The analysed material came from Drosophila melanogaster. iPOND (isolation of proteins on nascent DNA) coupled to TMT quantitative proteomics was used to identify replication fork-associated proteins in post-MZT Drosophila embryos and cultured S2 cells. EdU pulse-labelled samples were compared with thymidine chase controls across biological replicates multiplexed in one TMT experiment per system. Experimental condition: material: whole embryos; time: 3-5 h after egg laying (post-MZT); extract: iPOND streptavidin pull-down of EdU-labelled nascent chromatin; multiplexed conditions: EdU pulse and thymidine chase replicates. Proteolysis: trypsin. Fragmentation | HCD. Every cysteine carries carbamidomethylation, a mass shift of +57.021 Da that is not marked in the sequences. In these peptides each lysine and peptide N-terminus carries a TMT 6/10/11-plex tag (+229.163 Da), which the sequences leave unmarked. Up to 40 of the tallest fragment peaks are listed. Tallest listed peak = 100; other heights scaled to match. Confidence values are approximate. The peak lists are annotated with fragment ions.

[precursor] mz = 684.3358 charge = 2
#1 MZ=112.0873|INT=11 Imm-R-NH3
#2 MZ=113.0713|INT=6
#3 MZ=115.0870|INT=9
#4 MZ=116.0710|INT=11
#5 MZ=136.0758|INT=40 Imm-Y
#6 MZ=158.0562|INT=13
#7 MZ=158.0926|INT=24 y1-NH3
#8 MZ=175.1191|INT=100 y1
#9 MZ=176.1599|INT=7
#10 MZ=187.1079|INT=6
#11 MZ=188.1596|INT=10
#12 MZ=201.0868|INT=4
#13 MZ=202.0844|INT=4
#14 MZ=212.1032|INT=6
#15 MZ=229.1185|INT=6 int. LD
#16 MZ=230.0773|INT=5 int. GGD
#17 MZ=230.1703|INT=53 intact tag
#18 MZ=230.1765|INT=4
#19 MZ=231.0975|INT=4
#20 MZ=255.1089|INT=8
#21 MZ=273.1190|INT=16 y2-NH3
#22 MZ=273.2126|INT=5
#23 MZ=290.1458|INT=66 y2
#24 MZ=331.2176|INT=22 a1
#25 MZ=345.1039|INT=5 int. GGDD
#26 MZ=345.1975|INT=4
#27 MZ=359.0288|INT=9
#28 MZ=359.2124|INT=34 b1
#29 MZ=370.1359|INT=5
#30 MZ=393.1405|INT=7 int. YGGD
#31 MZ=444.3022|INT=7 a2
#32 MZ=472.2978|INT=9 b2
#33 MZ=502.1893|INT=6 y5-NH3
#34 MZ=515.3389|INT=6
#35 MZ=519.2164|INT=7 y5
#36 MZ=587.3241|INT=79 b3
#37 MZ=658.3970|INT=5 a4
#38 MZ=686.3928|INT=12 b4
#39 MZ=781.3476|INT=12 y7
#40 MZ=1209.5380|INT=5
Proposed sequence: ELDVYGGDDR
Probability: 99%
Molecular formula: C55[13C]4H91N14[15N]O22
Share of listed intensity explained: 80%
Bonds covered: 7 of 9
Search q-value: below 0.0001